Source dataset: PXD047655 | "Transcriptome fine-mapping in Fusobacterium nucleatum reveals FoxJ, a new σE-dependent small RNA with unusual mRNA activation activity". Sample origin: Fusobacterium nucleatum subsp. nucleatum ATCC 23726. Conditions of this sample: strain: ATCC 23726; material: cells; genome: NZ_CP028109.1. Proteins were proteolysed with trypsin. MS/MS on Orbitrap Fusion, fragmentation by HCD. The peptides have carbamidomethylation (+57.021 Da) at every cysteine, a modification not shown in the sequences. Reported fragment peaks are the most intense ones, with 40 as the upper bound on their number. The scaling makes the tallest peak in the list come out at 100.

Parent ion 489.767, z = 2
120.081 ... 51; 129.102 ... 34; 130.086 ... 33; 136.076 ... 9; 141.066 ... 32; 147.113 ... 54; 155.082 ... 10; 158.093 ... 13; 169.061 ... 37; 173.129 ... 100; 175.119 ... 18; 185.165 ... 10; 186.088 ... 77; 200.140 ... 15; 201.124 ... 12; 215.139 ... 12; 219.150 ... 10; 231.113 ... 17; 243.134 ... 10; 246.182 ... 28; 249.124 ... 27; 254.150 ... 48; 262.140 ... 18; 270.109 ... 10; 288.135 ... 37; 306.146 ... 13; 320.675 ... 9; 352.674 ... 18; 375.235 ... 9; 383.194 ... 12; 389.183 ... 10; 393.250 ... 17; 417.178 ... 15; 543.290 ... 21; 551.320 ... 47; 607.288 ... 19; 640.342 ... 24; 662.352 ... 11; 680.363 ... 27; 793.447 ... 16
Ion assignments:
mz,ion
147.113,y1
246.182,y2
393.250,y3
551.320,y5
680.363,y6
793.447,y7
186.088,b2
129.102,y1-H2O
130.086,y1-NH3
662.352,y6-H2O
169.061,b2-NH3
158.093,a2
215.139,internal LE-CO
231.113,internal TF-H2O
243.134,internal LE
249.124,internal TF
288.135,internal GTF-H2O
306.146,internal GTF
120.081,F immonium
Leading candidate: ANLEGTFVK
Reliability: firm, 99%
Source protein: site-specific DNA-methyltransferase (adenine-specific) (hsdM, D5RDS5) | Species: Fusobacterium nucleatum | Precursor neutral mass: 977.519 Da